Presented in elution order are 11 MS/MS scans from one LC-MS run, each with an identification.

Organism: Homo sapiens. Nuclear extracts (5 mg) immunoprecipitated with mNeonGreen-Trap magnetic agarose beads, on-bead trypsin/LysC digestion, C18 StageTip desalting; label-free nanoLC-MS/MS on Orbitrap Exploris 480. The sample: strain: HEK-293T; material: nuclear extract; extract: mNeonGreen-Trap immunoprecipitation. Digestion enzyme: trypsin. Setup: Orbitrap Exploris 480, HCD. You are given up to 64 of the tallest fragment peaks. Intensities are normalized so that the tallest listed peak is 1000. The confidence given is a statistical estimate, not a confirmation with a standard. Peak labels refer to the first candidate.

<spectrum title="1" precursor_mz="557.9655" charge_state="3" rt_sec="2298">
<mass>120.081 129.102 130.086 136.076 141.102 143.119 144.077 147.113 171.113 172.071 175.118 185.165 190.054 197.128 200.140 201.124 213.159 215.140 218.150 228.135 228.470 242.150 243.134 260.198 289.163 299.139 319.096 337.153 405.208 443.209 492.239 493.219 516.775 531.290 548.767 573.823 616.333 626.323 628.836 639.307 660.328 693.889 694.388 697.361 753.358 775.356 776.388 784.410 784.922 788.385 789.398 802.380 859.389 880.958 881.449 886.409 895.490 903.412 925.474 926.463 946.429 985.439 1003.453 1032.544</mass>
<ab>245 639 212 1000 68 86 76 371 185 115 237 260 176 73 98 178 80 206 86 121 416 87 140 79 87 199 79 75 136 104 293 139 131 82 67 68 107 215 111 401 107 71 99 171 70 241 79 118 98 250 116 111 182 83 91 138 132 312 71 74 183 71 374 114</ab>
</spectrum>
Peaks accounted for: 120.081 is F immonium | 129.102 is y1-H2O | 130.086 is y1-NH3 | 144.077 is a2 | 147.113 is y1 | 172.071 is b2 | 260.198 is y2 | 516.775 is y9++ | 628.836 is y11-NH3++ | 693.889 is y12++ | 694.388 is y12++ 13C | 895.490 is y8 | 1032.544 is y9
Rank 1: NGNLQLHTDKGSFLK (prob. 90%)
Modified residues: none
Precursor mass error: +0.4 ppm
From protein: ATPase family AAA domain-containing protein 5 (ATAD5, Q96QE3)
Another precursor seems to contribute: LGSGYFSSNGK (2+), giving 171.113 is b2 | 405.208 is y4 | 492.239 is y5 | 639.307 is y6 | 859.389 is y8 | 946.429 is y9

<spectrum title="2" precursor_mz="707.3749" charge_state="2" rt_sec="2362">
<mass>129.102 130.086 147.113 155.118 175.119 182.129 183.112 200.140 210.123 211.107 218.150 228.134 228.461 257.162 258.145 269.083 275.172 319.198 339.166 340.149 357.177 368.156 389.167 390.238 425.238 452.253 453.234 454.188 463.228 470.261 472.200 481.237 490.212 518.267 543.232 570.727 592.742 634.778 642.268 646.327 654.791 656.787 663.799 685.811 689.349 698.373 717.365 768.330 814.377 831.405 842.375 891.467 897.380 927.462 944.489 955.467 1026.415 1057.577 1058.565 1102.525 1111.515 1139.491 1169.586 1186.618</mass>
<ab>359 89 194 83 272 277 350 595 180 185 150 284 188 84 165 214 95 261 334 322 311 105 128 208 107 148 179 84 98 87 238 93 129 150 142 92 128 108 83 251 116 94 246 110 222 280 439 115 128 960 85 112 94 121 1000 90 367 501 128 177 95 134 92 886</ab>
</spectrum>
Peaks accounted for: 175.119 is y1 | 200.140 is a2 | 210.123 is b2-H2O | 211.107 is b2-NH3 | 228.134 is b2 | 339.166 is b3-H2O | 340.149 is b3-NH3 | 357.177 is b3 | 452.253 is b4-H2O | 453.234 is b4-NH3 | 470.261 is b4 | 518.267 is y4 | 646.327 is y5 | 698.373 is p-H2O++ | 717.365 is y6 | 814.377 is y7-NH3 | 831.405 is y7 | 927.462 is y8-NH3 | 944.489 is y8 | 1057.577 is y9 | 1169.586 is y10-NH3 | 1186.618 is y10
Rank 1: QVEILNAQQQSR (prob. 99%)
Modified residues: none
Precursor mass error: -1.4 ppm
From protein: Centrosomal protein of 290 kDa (CEP290, O15078)

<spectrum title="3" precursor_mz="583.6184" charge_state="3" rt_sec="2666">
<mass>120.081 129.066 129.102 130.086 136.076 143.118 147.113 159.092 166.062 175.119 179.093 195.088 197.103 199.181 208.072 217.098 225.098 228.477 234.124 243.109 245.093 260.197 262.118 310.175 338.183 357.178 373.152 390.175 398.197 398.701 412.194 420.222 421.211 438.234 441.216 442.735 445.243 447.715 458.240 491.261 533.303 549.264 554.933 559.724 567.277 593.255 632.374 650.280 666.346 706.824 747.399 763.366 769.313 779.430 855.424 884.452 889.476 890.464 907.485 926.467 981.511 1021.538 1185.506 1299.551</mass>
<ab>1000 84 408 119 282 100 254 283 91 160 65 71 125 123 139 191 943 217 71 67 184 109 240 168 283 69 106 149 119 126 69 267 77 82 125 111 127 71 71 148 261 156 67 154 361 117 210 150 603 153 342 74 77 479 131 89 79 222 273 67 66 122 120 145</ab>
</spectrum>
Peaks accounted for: 120.081 is F immonium | 129.066 is b2 | 129.102 is y1-H2O | 130.086 is y1-NH3 | 147.113 is y1 | 159.092 is W immonium | 260.197 is y2 | 412.194 is b7++ | 447.715 is b8++ | 855.424 is y7 | 926.467 is y8
Rank 1: AGWKENHATFMSELK (prob. 90%)
Modified residues: none
Precursor mass error: -1.0 ppm
From protein: Integrator complex subunit 6-like (INTS6L, Q5JSJ4)

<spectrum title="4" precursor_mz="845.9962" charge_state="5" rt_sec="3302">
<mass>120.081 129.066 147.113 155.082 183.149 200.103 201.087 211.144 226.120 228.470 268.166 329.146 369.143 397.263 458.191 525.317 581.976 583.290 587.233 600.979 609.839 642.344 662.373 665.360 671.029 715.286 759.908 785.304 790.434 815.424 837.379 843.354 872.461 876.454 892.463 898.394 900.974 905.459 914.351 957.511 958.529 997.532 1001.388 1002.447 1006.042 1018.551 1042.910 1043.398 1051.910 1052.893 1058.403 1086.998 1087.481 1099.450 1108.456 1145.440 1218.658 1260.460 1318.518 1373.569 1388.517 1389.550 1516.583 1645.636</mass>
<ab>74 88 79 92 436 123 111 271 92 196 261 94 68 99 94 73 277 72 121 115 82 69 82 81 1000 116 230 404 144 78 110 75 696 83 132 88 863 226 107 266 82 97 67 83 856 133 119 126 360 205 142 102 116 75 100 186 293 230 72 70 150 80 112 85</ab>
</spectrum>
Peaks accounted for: 129.066 is b2 | 147.113 is y1 | 155.082 is internal GP | 183.149 is internal IP-CO | 200.103 is b3 | 201.087 is internal AE | 211.144 is internal IP | 226.120 is internal PQ | 268.166 is internal PLG | 329.146 is b4 | 397.263 is y3 | 458.191 is b5 | 525.317 is y4 | 581.976 is y15+++ | 587.233 is b6 | 600.979 is y16+++ | 609.839 is y10++ | 662.373 is y5 | 671.029 is y18+++ | 715.286 is b7 | 759.908 is y13++ | 790.434 is y6 | 815.424 is y14-NH3++ | 843.354 is b8 | 872.461 is y15++ | 892.463 is y16-NH3++ | 900.974 is y16++ | 905.459 is y7 | 957.511 is y17++ | 997.532 is y18-NH3++ | 1006.042 is y18++ | 1018.551 is y8 | 1042.910 is b20-H2O++ | 1043.398 is b20-NH3++ | 1051.910 is b20++ | 1099.450 is b21-H2O++ | 1108.456 is b21++ | 1218.658 is y10 | 1318.518 is b13
Rank 1: GAAEEEQQDSGSEPRGDEDDIPLGPQSNVSLLDQHQHLK (prob. 99%)
Modified residues: none
Precursor mass error: +0.3 ppm
From protein: Probable ATP-dependent RNA helicase DDX41 (DDX41, Q9UJV9)

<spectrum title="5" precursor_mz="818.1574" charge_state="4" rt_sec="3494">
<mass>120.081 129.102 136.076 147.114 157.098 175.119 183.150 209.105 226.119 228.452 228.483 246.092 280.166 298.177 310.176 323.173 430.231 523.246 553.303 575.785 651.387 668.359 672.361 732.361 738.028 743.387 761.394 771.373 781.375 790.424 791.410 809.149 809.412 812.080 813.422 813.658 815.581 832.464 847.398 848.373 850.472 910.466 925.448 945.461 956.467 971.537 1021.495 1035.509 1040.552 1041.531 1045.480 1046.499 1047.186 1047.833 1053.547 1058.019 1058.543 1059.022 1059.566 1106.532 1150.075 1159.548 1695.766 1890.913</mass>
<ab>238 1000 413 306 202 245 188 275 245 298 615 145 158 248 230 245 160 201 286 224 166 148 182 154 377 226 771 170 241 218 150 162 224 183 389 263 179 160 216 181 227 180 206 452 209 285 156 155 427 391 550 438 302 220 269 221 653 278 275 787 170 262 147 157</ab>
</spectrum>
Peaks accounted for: 120.081 is F immonium | 129.102 is y1-H2O | 136.076 is Y immonium | 147.114 is y1 | 209.105 is b2 | 226.119 is internal PQ | 280.166 is internal PVT-H2O | 298.177 is internal PVT | 310.176 is y2 | 323.173 is internal PPQ | 523.246 is y9++ | 553.303 is internal PPVTSA | 738.028 is y19+++ | 743.387 is b8-H2O | 761.394 is b8 | 813.658 is p-H2O++++ | 847.398 is y7 | 910.466 is b18++ | 945.461 is y16++ | 956.467 is y26+++ | 971.537 is b10 | 1040.552 is b11-H2O | 1045.480 is y9 | 1058.019 is y18++ | 1058.543 is b11 | 1106.532 is y19++ | 1159.548 is y10
Rank 1: AHPPVTSAPLSPPQPNDLYKNPTSSSEFYK (prob. 90%)
Modified residues: none
Precursor mass error: -1.1 ppm
From protein: Angiomotin (AMOT, Q4VCS5)

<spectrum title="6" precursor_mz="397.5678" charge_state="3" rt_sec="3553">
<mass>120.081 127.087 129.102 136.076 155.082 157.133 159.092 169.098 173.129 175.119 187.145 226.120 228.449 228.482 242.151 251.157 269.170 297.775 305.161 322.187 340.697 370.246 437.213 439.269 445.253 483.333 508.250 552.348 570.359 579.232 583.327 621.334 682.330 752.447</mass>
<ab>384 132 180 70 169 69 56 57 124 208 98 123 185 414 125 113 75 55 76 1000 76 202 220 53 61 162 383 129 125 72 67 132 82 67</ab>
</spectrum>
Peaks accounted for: 120.081 is F immonium | 175.119 is y1 | 242.151 is internal LQ | 305.161 is y2-NH3 | 322.187 is y2 | 370.246 is b3 | 437.213 is y3 | 483.333 is b4 | 508.250 is y4 | 552.348 is b5-H2O | 570.359 is b5 | 621.334 is y5
Rank 1: KLQLSLADFR (prob. 99%)
Modified residues: none
Precursor mass error: -0.3 ppm
From protein: Pescadillo homolog (PES1, O00541)

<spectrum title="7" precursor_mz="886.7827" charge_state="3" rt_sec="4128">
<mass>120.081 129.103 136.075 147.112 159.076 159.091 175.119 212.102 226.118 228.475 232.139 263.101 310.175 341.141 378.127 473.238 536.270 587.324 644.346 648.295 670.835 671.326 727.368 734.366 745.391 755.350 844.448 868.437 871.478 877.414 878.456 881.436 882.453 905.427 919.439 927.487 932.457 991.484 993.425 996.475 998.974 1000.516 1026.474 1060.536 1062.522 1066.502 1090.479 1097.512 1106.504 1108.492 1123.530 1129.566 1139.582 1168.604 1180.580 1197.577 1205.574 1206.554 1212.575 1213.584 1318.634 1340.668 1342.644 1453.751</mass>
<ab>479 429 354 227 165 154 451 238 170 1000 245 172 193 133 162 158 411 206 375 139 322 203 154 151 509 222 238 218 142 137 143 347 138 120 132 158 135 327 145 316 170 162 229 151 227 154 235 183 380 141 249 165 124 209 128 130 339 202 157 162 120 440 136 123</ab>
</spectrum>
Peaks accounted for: 129.103 is y1-H2O | 136.075 is Y immonium | 147.112 is y1 | 310.175 is y2 | 473.238 is y3 | 670.835 is y11++ | 871.478 is y7 | 993.425 is b8 | 1106.504 is b9 | 1129.566 is y9 | 1205.574 is b10 | 1340.668 is y11 | 1453.751 is y12
Rank 1: NSEEQYNKIVIPNEESVVIYYK (prob. 90%)
Modified residues: none
Precursor mass error: +1.4 ppm
From protein: Exosome RNA helicase MTR4 (MTREX, P42285)

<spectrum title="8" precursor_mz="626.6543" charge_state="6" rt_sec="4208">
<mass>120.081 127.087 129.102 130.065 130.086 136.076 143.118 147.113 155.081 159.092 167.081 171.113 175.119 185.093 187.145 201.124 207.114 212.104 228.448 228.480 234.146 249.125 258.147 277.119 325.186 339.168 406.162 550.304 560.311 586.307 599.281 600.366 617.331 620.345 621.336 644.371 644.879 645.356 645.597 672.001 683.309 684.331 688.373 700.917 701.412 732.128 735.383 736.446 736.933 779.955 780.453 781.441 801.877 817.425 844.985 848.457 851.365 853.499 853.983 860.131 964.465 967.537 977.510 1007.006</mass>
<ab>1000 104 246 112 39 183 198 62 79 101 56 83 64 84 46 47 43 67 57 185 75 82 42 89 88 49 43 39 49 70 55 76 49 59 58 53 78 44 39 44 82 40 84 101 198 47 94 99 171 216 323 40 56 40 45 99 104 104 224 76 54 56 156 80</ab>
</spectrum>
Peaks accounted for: 120.081 is F immonium | 127.087 is a2 | 129.102 is y1-H2O | 130.086 is y1-NH3 | 136.076 is Y immonium | 147.113 is y1 | 155.081 is b2 | 159.092 is W immonium | 258.147 is y2-H2O | 325.186 is internal PNL | 339.168 is b4 | 599.281 is y5 | 683.309 is b7 | 801.877 is y14++ | 851.365 is y7 | 860.131 is y23+++ | 964.465 is y8 | 1007.006 is y18++
Rank 1: GPPSASWFPSYPNLIKPTLVHTDATIIHDGHEEK (prob. 90%)
Modified residues: none
Precursor mass error: +0.8 ppm
From protein: Integrator complex subunit 6-like (INTS6L, Q5JSJ4)
Another precursor seems to contribute: FEELNADLFR (2+), giving 175.119 is y1 | 277.119 is b2 | 406.162 is b3 | 621.336 is y5 | 735.383 is y6 | 977.510 is y8

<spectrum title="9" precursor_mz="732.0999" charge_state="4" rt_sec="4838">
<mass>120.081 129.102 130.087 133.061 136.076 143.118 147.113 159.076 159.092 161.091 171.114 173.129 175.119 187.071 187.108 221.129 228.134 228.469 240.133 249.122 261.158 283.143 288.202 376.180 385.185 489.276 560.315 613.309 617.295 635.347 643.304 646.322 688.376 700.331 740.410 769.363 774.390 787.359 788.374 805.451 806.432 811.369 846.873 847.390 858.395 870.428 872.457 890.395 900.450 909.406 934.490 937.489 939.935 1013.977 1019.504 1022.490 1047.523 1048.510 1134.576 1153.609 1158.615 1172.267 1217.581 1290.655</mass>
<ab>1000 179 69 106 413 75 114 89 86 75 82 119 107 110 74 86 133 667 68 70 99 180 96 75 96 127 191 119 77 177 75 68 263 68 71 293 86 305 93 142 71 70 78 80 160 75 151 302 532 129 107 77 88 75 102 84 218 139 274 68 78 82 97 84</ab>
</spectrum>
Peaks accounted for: 120.081 is F immonium | 129.102 is y1-H2O | 130.087 is y1-NH3 | 147.113 is y1 | 385.185 is b7-H2O++ | 613.309 is b5 | 700.331 is b6 | 769.363 is b7-H2O | 787.359 is b7 | 811.369 is y14++ | 846.873 is y15++ | 858.395 is y16-CH4SO++ | 872.457 is a8 | 890.395 is y16++ | 900.450 is b8 | 909.406 is y8 | 939.935 is y17++ | 1022.490 is y9 | 1047.523 is b9
Rank 1: RNLNDSSLFVSAEEFGHLLDENM[Oxidation]GSK (prob. 90%)
Modified residues: oxidation on M23
Precursor mass error: +3.2 ppm
From protein: CCAAT/enhancer-binding protein zeta (CEBPZ, Q03701)

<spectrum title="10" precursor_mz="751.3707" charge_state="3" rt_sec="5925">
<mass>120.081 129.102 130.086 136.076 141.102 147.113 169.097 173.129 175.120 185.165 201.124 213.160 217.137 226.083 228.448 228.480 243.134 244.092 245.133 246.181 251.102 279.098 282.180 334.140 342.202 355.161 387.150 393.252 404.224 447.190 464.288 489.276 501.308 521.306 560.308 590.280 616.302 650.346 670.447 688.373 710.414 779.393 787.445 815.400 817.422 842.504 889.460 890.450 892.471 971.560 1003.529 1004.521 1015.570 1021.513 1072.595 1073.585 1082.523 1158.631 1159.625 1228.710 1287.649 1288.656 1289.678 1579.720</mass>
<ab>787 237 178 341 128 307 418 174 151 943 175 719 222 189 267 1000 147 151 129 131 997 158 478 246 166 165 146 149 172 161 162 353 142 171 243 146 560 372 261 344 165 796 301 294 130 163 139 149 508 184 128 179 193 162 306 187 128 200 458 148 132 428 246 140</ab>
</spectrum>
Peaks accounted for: 120.081 is F immonium | 129.102 is y1-H2O | 130.086 is y1-NH3 | 136.076 is Y immonium | 147.113 is y1 | 246.181 is y2 | 251.102 is a2 | 279.098 is b2 | 282.180 is internal PAL | 387.150 is internal EEQ | 393.252 is y3 | 447.190 is b4 | 521.306 is y4 | 650.346 is y5 | 779.393 is y6 | 892.471 is y7 | 1003.529 is y8-H2O | 1021.513 is y8 | 1579.720 is y13
Rank 1: DYPALLSLDENELEEQFVK (prob. 99%)
Modified residues: none
Precursor mass error: +0.3 ppm
From protein: Mitochondrial translation release factor in rescue (MTRFR, Q9H3J6)

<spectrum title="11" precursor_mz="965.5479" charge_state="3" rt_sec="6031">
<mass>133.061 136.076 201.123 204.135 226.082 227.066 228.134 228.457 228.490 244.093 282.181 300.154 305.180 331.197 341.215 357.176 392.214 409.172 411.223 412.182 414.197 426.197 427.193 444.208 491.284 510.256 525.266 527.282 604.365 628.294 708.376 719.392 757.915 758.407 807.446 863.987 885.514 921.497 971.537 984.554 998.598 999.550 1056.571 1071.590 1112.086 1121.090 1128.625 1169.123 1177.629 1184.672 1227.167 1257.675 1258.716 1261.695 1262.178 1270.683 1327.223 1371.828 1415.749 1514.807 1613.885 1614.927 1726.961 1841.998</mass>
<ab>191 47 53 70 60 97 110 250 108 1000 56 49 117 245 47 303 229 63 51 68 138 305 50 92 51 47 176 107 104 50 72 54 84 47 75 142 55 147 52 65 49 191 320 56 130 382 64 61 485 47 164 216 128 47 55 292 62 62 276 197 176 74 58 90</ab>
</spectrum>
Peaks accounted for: 300.154 is b3 | 331.197 is y3 | 414.197 is b4 | 491.284 is y9-NH3++ | 510.256 is b5-NH3 | 527.282 is b5 | 885.514 is y8 | 984.554 is y17++ | 998.598 is y9 | 1071.590 is y19++ | 1184.672 is y21++ | 1371.828 is y12
Rank 1: ADLNIILSSPEQLELFLLAQQKVPSK (prob. 90%)
Modified residues: none
Precursor mass error: +1.9 ppm
From protein: Myb-binding protein 1A (MYBBP1A, Q9BQG0)
Another precursor seems to contribute: DQLSVLENGVDIVVGTPGRLDDLVSTGK (3+), giving 204.135 is y2 | 244.093 is b2 | 305.180 is y3 | 357.176 is b3 | 392.214 is y4 | 444.208 is b4 | 604.365 is y6 | 719.392 is y7 | 1257.675 is y12 | 1415.749 is y14 | 1514.807 is y15 | 1613.885 is y16 | 1726.961 is y17 | 1841.998 is y18